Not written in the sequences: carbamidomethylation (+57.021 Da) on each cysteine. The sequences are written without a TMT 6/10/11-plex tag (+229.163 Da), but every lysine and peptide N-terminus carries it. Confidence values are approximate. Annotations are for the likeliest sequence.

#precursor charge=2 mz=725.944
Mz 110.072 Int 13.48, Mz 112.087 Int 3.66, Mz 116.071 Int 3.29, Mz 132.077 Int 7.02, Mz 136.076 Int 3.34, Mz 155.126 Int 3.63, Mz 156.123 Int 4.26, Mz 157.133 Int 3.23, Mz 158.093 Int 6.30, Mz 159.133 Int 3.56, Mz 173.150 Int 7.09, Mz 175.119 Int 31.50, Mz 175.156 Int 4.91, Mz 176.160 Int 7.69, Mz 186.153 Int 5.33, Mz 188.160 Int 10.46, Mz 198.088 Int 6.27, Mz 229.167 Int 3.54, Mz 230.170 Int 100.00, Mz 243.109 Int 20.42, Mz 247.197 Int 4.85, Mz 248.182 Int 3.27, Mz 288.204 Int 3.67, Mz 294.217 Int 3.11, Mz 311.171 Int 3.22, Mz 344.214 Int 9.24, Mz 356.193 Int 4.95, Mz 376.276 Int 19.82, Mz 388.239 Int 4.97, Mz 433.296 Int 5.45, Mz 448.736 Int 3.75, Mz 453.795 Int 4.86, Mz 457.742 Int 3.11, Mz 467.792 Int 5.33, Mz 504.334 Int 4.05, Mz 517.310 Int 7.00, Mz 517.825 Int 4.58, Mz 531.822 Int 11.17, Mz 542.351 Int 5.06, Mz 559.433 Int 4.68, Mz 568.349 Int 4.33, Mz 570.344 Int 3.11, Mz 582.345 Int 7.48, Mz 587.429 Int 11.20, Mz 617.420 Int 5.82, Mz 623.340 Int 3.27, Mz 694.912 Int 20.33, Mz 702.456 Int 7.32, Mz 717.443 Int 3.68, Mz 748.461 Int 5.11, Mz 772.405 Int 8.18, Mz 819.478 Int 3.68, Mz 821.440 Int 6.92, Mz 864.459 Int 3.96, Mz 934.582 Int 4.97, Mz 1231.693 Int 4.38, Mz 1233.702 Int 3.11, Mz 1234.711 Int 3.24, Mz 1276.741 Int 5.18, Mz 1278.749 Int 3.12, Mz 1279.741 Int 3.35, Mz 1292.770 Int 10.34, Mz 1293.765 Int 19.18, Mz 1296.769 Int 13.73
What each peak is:
  112.087 R-NH3 immonium
  158.093 y1-NH3+
  175.119 y1+
  230.170 whole tag
  288.204 y2+
  467.792 b4++
  517.310 y4+
  531.822 b5++
  559.433 a1+
  582.345 b6++
  587.429 b1+
  864.459 y7+
  934.582 b4+
Possible peptides:
  KFAEQTLR, 0.99
Elemental formula: C60[13C]8H113N15[15N]2O17; Share of listed intensity explained: 38%; Protein: Plectin (Plec, Q9QXS1); Protein's organism: Mus musculus; Neutral mass: 1449.873 Da; Order not fixed by the main ion series: F2-E4

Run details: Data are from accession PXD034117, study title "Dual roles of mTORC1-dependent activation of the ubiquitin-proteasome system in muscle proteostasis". Species of origin: Mus musculus. Sample details: material: skeletal muscle. The digestion used trypsin. Instrument: Q Exactive HF.